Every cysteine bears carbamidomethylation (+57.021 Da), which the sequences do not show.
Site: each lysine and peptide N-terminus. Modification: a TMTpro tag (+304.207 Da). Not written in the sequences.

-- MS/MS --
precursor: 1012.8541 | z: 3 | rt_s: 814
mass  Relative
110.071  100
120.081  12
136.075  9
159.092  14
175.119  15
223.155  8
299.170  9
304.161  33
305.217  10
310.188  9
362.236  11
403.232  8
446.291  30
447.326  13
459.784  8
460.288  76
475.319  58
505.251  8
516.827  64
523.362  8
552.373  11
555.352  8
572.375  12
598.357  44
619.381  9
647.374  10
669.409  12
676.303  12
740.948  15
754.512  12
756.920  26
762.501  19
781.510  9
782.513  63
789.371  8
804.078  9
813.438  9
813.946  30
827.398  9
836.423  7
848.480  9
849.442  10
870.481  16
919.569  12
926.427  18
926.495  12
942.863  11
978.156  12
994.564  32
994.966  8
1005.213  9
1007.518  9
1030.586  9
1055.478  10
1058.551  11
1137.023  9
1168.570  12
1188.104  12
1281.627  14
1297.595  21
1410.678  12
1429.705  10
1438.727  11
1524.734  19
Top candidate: GLPPLHIYWMNIELEHIEQDER
Probability: 99%
PTMs: only the fixed ones
Elemental formula: C132[13C]7H211N33[15N]2O39S
Precursor mass error: -3.1 ppm
Matched intensity: 66%
Backbone bonds with an ion: 17 of 21
Protein match: Neural cell adhesion molecule L1-like protein (CHL1, O00533)
Neutral mass: 3035.540 Da
Marked peaks:
- 110.07: imm(H)
- 460.29: b6++
- 516.83: b7++
- 782.51: b5+
- 475.32: b2+
- 598.36: b8++
- 304.16: y2+
- 813.95: b11++
- 756.92: b10++
- 1297.60: y10+
- 1524.73: y12+
- 926.43: y7+
- 870.48: b12++
- 175.12: y1+
- 1281.63: y20++
- 159.09: imm(W)
- 447.33: a2+
- 754.51: a5+
- 676.30: y5+
- 572.38: b3+
- 1410.68: y11+
- 926.50: b13-NH3++
- 1168.57: y9+
- 919.57: b6+
- 362.24: b1+
- 1055.48: y8+
- 305.22: intact tag
- 136.08: imm(Y)
- 789.37: y6+

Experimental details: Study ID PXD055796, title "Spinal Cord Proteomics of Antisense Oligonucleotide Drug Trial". The sample material stems from Homo sapiens. Enzyme used for proteolysis: trypsin. Instrument = Orbitrap Astral; fragmentation = HCD.